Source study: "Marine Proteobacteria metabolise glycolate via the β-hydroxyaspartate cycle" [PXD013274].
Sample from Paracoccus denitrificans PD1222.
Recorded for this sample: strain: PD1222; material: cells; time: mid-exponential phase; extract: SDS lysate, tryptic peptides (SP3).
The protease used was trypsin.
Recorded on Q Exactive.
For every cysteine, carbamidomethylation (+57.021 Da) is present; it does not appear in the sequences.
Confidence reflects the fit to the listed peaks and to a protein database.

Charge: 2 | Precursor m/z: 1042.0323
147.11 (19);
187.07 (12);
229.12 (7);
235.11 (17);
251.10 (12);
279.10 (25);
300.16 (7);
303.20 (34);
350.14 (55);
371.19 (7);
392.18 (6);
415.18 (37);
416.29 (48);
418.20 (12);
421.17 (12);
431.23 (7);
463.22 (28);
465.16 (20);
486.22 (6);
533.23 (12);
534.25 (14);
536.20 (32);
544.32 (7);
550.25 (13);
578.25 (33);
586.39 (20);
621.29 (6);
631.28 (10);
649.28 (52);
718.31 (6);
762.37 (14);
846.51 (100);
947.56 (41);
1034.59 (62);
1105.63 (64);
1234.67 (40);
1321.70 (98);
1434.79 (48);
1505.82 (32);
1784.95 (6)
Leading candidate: ADIDYALSEASTPYGIIGVK
ID confidence: 99%
Modified residues: none
Chemical formula: C94H147N21O32
Calculated monoisotopic mass: 2082.0521 Da
Precursor error: -1.0 ppm
Intensity explained: 88%
Bond coverage: 15 of 19
Taxon: Paracoccus denitrificans
Observed mass: 2082.050 Da
Annotation: 846.51 [y8] | 1321.70 [y13] | 1105.63 [y11] | 1034.59 [y10] | 350.14 [int. DYA] | 649.28 [b6] | 416.29 [y4] | 1434.79 [y14] | 947.56 [y9] | 1234.67 [y12] | 415.18 [b4] | 303.20 [y3] | 578.25 [b5] | 1505.82 [y15] | 463.22 [int. IDYA] | 279.10 [int. DY] | 586.39 [y6] | 147.11 [y1] | 235.11 [int. YA] | 762.37 [b7] | 550.25 [a5] | 187.07 [b2] | 251.10 [int. DY-CO] | 631.28 [b6-H2O] | 229.12 [int. DI] | 431.23 [int. PYGI] | 544.32 [y11-H2O²⁺] | 300.16 [b3] | 392.18 [int. IDY] | 621.29 [a6]